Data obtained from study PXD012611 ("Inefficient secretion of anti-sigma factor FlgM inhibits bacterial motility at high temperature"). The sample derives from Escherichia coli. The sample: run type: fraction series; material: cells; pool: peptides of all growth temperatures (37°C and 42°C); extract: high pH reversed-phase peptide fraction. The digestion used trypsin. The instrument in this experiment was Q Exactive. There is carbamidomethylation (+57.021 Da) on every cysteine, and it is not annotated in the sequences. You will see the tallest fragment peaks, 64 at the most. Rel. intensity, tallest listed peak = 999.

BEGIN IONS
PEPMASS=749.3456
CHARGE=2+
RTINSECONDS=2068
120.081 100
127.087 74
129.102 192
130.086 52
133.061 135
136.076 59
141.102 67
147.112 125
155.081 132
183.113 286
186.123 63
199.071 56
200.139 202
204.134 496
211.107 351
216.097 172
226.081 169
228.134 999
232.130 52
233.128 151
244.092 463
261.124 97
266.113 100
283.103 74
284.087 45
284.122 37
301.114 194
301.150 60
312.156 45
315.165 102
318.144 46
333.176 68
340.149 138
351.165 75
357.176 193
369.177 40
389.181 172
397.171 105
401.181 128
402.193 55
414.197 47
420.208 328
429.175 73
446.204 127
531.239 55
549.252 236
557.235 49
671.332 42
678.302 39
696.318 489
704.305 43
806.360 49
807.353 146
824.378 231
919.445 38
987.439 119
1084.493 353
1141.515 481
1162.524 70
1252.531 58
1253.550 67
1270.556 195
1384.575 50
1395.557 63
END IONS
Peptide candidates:
  INEGPYQFESEGK, 99%
Modified residues: none
Molecular formula: C66H96N16O24
Calculated monoisotopic mass: 1496.6783 Da
Protein match: Long-chain fatty acid transport protein (fadL, Q8XCN6)
Organism: Escherichia coli
Neutral mass: 1496.677 Da
Fragment annotation:
147.112: y1
204.134: y2
333.176: y3
420.208: y4
549.252: y5
696.318: y6
824.378: y7
987.439: y8
1084.493: y9
1141.515: y10
1270.556: y11
228.134: b2
357.176: b3
414.197: b4
129.102: y1-H2O
130.086: y1-NH3
186.123: y2-H2O
315.165: y3-H2O
402.193: y4-H2O
531.239: y5-H2O
678.302: y6-H2O
806.360: y7-H2O
807.353: y7-NH3
211.107: b2-NH3
340.149: b3-NH3
397.171: b4-NH3
200.139: a2
127.087: internal GP-CO
155.081: internal GP
216.097: internal NE-CO
226.081: internal NE-H2O
233.128: internal PY-CO
244.092: internal NE
261.124: internal PY
266.113: internal EGP-H2O
283.103: internal NEG-H2O
284.122: internal EGP
301.114: internal NEG
318.144: internal GPY
389.181: internal PYQ
446.204: internal GPYQ
120.081: Imm-F
136.076: Imm-Y